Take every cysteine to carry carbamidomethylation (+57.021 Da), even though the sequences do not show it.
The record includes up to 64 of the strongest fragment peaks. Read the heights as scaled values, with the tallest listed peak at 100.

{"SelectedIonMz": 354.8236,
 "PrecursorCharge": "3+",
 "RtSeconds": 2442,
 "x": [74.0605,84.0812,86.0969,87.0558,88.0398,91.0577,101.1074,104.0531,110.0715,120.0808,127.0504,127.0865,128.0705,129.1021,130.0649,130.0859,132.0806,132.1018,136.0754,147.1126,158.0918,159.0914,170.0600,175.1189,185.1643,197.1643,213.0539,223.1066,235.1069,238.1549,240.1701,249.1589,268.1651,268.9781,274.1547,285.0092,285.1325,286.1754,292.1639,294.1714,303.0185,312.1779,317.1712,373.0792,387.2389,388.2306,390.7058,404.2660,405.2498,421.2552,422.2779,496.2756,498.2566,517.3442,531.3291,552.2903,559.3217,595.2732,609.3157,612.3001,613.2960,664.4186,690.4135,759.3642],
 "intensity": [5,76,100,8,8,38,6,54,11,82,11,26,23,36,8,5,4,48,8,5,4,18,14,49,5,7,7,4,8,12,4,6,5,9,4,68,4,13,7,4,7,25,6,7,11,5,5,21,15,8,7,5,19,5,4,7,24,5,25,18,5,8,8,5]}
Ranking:
1. MGDFNWHR (99%)
Molecular formula: C47H63N15O12S
Calculated mass: 1061.4501 Da
Intensity explained: 29%
Protein: Laminin G domain-containing protein (DPMN_051844, A0A9D4CIK3)
Taxon: Dreissena polymorpha
Observed mass: 1061.449 Da
Annotation: imm N = 87.06, imm D = 88.04, imm M = 104.05, imm H = 110.07, imm F = 120.08, y(1)-NH3 = 158.09, imm W = 159.09, y(1) = 175.12, y(2) = 312.18, y(3) = 498.26, y(4)-NH3 = 595.27, y(4) = 612.30, y(5) = 759.36

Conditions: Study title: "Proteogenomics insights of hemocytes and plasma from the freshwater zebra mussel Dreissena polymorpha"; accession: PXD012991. Sample species: Dreissena polymorpha. Proteolytic enzyme: trypsin. MS used: Q Exactive.